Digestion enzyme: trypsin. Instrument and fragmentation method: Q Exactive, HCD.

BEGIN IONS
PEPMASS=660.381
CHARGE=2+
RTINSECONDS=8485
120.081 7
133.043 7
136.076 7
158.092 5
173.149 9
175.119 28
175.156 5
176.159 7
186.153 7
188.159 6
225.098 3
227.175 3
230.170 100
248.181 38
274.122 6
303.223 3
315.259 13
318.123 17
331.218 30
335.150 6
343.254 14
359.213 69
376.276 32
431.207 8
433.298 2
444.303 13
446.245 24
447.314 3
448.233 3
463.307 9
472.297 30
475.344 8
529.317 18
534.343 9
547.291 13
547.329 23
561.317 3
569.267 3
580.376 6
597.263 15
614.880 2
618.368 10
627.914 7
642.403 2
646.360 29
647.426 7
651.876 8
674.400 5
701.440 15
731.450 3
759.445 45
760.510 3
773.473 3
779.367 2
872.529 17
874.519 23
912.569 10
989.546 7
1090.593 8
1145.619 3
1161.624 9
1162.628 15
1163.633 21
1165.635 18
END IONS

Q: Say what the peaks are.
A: 175.119 y1 | 335.150 y2 | 448.233 y3 | 561.317 y4 | 674.400 y5 | 773.473 y6 | 874.519 y7 | 989.546 y8 | 331.218 b1 | 446.245 b2 | 547.291 b3 | 646.360 b4 | 759.445 b5 | 872.529 b6 | 158.092 y1-NH3 | 318.123 y2-NH3 | 431.207 y3-NH3 | 303.223 a1 | 618.368 a4 | 731.450 a5 | 133.043 imm C(cam) | 230.170 whole tag

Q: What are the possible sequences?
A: (+229.16)-TDTVLILC(+57.02)R, 0.99

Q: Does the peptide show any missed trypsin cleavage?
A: No missed sites.

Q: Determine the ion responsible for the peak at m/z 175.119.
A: The ion observed at m/z 175.119 is y1. It represents the last residue (R), charge 1+.

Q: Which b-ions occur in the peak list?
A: b1, b2, b3, b4, b5 and b6.

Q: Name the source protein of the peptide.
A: Calcyclin-binding protein (CACYBP, Q9HB71), residues 147 to 155.